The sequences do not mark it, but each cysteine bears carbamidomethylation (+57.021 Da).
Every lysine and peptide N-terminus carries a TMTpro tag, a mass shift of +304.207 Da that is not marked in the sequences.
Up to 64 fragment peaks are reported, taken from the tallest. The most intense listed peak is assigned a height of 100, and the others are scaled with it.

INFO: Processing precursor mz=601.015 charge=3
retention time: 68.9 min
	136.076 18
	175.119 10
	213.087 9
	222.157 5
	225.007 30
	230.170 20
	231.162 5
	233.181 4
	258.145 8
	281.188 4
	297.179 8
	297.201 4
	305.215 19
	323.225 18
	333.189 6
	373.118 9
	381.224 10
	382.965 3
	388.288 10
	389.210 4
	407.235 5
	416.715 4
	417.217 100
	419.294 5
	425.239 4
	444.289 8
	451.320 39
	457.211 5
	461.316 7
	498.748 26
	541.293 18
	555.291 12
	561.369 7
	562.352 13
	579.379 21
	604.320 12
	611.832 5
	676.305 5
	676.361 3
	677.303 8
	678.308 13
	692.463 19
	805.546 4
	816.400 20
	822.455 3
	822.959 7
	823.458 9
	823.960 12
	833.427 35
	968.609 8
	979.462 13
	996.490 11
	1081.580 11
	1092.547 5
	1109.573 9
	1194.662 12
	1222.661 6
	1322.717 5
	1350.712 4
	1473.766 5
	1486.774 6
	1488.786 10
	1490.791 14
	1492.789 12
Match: RCPDYIIQK 0.99
Modifications: only the fixed ones
Calculated monoisotopic mass: 1800.0213 Da
Matched intensity: 61%
Neutral mass: 1800.023 Da
Stretches of unproven order: C2-D4
Peak annotations: 451.320 y1, 579.379 y2, 692.463 y3, 805.546 y4, 968.609 y5, 461.316 b1, 231.162 b1^2, 833.427 b4, 417.217 b4^2, 996.490 b5, 498.748 b5^2, 1109.573 b6, 555.291 b6^2, 1222.661 b7, 611.832 b7^2, 1350.712 b8, 561.369 y2-18, 562.352 y2-17, 1322.717 y8-18, 604.320 b2-17, 816.400 b4-17, 979.462 b5-17, 1092.547 b6-17, 1081.580 a6, 1194.662 a7, 213.087 internal PD, 373.118 internal CPD, 136.076 Y immonium, 305.215 cleaved tag

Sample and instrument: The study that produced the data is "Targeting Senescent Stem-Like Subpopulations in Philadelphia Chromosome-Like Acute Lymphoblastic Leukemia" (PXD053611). The biological material was derived from Mus musculus. Sample details: run type: fraction series; material: leukemia cells from xenograft; health: CRLF2-rearranged Ph-like B-cell acute lymphoblastic leukemia; treatment: ruxolitinib in vivo; extract: TiO2 phosphopeptide enrichment; mixed channels: ruxolitinib 0, 3, 7, 28, 56 days in two xenograft models; fraction: 18. The sample was digested using trypsin. Spectra from Q Exactive HF, fragmentation method HCD.